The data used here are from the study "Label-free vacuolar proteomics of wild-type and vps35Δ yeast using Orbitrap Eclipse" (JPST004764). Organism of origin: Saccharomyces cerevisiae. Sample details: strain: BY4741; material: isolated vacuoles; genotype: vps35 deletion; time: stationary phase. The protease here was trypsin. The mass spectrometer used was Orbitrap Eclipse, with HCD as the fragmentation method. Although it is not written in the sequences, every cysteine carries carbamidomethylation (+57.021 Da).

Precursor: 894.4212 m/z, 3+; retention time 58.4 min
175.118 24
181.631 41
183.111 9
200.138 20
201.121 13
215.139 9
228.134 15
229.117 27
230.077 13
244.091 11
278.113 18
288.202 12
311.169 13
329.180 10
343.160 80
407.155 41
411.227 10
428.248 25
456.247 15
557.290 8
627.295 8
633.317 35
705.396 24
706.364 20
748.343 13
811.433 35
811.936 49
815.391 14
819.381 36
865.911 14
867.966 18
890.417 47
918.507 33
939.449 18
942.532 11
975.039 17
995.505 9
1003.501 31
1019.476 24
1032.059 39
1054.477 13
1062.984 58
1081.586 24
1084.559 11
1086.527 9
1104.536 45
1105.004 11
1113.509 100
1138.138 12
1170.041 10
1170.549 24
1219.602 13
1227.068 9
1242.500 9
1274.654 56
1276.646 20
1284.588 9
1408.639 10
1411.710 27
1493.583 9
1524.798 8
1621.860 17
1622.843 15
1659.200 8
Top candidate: LDNLTSCFTSMHGLTLAADTEIDR, probability 0.99
Calculated mass: 2680.2473 Da
Mass error: -2.0 ppm
Matched intensity: 60%
Backbone bonds with an ion: 17 of 23
Protein match: Aspartyl aminopeptidase 4 (APE4, P38821)
Position in protein: 272-295
Stretches of unproven order: S10-M11, G13-T15, T20-D23
Assigned peaks: 175.118 -> y1; 200.138 -> internal-NL-CO; 201.121 -> a2; 215.139 -> internal-LT; 228.134 -> internal-NL; 229.117 -> b2; 230.077 -> internal-DN; 311.169 -> internal-NLT-H2O; 329.180 -> internal-NLT; 343.160 -> b3; 428.248 -> a4; 456.247 -> b4; 557.290 -> b5; 627.295 -> b6-NH3; 633.317 -> y5; 706.364 -> y13²⁺; 748.343 -> y6; 815.391 -> y15²⁺; 819.381 -> y7; 865.911 -> y16²⁺; 890.417 -> y8; 939.449 -> y17²⁺; 1003.501 -> y9; 1019.476 -> y18²⁺; 1054.477 -> y19-NH3²⁺; 1062.984 -> y19²⁺; 1086.527 -> y10-H2O; 1105.004 -> y20-NH3²⁺; 1113.509 -> y20²⁺; 1170.041 -> y21²⁺; 1170.549 -> y21²⁺ M+1; 1227.068 -> y22²⁺; 1274.654 -> y12; 1284.588 -> y23²⁺; 1411.710 -> y13